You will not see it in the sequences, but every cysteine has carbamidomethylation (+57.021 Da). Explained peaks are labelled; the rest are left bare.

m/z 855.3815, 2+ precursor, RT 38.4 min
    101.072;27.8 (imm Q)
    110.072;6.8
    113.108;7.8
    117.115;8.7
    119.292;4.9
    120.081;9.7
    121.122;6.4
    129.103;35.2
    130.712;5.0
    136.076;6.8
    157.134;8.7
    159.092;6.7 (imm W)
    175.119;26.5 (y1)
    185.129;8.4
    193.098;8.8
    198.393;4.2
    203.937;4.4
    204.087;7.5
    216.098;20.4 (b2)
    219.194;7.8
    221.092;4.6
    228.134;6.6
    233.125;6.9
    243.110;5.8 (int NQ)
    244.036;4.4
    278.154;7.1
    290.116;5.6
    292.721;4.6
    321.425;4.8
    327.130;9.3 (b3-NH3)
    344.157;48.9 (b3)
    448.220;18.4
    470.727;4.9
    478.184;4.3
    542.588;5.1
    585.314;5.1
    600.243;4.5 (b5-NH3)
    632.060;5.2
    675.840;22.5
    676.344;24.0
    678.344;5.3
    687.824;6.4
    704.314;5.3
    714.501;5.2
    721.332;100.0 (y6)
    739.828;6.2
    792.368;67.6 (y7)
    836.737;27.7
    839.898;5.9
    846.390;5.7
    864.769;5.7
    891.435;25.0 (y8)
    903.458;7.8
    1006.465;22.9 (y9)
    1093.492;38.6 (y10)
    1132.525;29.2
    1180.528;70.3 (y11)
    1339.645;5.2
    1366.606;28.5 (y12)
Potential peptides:
1) TNQWSSDVAPTSTCR 99%
Precursor error: +0.6 ppm
Matched intensity: 56%
From protein: Kelch-like protein 20 (KLHL20, Q9Y2M5)
Protein positions: 389-403
Species: Homo sapiens
Order not fixed by the main ion series: T1-N2, P10-C14

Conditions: The sample under study is from Homo sapiens. The sample: material: kidney tissue; method: LC-MS/MS, Q Exactive HF. Digestion: trypsin. Fragmentation was done with HCD.